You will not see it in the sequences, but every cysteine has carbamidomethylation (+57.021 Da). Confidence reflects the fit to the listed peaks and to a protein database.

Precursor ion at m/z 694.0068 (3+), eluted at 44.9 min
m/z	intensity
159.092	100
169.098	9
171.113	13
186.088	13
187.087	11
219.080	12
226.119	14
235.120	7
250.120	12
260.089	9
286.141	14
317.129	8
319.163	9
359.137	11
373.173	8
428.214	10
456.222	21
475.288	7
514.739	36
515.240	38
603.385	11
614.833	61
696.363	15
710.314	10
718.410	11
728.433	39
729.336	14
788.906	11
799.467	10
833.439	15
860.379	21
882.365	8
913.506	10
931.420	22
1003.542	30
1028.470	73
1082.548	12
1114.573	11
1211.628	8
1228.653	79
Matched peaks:
- y4, 475.288
- y5, 603.385
- y6, 718.410
- y7, 833.439
- y9, 1003.542
- y11, 1228.653
- y11^2, 614.833
- y12^2, 696.363
- y14^2, 788.906
- b2, 171.113
- b3, 286.141
- b4, 373.173
- y10-NH3, 1114.573
- y11-NH3, 1211.628
- GDS internal, 260.089
- MAN internal, 317.129
Sequence: LGDSMANYPQGLDDKTNIK
Posterior probability: 99%
Mods: none; Backbone bonds with an ion: 11 of 18; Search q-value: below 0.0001; Protein match: Neuritin (Nrn1, Q8CFV4); Protein positions: 45-63
Further peaks fit a co-eluting peptide: DGWPAMCIHGDK [z=2] - y3 319.163, b3 359.137, y4 456.222, y6 729.336, y7 860.379, y8 931.420, y9 1028.470

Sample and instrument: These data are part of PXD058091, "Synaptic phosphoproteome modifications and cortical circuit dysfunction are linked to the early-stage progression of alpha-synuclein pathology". Organism of origin: Mus musculus. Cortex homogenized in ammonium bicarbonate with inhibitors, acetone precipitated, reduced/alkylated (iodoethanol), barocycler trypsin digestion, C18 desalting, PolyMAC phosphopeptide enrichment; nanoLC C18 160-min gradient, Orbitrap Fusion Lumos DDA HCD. Experimental condition: strain: C57; material: sensorimotor cortex homogenate; treatment: alpha-synuclein preformed fibrils; time: 3 months post-injection; extract: phosphopeptide enrichment (PolyMAC). Enzyme: trypsin. Spectra from Orbitrap Fusion Lumos, fragmentation method HCD.